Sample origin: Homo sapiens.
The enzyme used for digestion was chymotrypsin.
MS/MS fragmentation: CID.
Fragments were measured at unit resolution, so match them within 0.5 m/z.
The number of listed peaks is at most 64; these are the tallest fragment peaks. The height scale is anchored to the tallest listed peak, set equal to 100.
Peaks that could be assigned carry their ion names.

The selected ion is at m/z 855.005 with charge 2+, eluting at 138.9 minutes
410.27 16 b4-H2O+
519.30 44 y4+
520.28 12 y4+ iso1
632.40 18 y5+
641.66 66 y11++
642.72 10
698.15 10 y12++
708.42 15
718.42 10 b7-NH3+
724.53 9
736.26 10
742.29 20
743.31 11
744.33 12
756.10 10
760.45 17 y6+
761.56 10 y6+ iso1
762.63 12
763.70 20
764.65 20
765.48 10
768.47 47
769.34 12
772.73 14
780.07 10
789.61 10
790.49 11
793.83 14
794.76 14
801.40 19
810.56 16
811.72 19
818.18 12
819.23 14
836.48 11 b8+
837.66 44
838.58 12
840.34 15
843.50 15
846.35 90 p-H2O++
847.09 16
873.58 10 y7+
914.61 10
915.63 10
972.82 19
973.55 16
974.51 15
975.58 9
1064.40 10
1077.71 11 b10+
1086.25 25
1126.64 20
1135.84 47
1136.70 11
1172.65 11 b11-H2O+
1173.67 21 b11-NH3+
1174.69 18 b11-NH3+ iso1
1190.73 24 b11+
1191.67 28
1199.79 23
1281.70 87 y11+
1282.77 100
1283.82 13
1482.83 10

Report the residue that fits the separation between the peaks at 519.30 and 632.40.
Subtraction gives 113.10, which matches the residue mass of leucine or isoleucine (L/I) (113.08).

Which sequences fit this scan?
QVSLPPLTIQLPKQF
Confidence: 99%
Not ruled out: nothing close

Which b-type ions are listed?
b8, b10 and b11.

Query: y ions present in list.
y4, y5, y6, y7, y11 and y12.

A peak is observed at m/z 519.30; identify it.
What appears at m/z 519.30 is y4+, namely the last 4 residues (PKQF), charge 1+.

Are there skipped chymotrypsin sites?
n = 1; after L7.